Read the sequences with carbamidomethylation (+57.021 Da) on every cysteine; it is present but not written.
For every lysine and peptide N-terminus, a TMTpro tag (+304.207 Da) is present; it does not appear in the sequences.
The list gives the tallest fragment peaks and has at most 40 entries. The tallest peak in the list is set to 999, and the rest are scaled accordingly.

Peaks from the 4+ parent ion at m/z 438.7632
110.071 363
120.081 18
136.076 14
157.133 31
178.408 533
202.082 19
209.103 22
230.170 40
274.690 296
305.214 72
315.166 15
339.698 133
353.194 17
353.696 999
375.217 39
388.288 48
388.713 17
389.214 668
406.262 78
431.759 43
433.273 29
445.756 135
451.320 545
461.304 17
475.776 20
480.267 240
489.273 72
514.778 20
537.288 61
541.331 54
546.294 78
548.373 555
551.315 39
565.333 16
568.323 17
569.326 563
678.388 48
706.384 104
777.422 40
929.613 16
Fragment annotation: 451.32 [y(1)+], 548.37 [y(2)+], 274.69 [y(2)++], 406.26 [b(1)+], 569.33 [b(2)+], 706.38 [b(3)+], 353.70 [b(3)++], 777.42 [b(4)+], 389.21 [b(4)++], 445.76 [b(5)++], 489.27 [b(6)++], 546.29 [b(7)++], 551.32 [b(2)-H2O+], 480.27 [b(6)-H2O++], 537.29 [b(7)-H2O++], 541.33 [a(2)+], 678.39 [a(3)+], 202.08 [int(SN)], 209.10 [int(HA)], 315.17 [int(LSN)], 110.07 [imm. H], 136.08 [imm. Y], 305.21 [whole tag]
Plausible peptides:
1. TYHALSNLPK | firm, 99%
PTMs: only the fixed ones
Chemical formula: C68[13C]14H132N16[15N]4O21
Theoretical neutral mass: 1751.0227 Da
Precursor error: +0.6 ppm
Cleavages seen: 9 of 9
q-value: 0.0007
Species: Homo sapiens

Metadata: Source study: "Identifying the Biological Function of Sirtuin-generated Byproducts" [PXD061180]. The origin of the sample is Homo sapiens. The sample: strain: HCT116; material: cell lysate; extract: soluble fraction after 48-58 °C heat gradient; multiplexed treatments: water control, O-acetyl-ADP-ribose, ADP-ribose, nicotinamide, NAD, AMP (1 mM each). Proteins were proteolysed with trypsin. Precursors were fragmented using HCD; instrument: Orbitrap Fusion Lumos.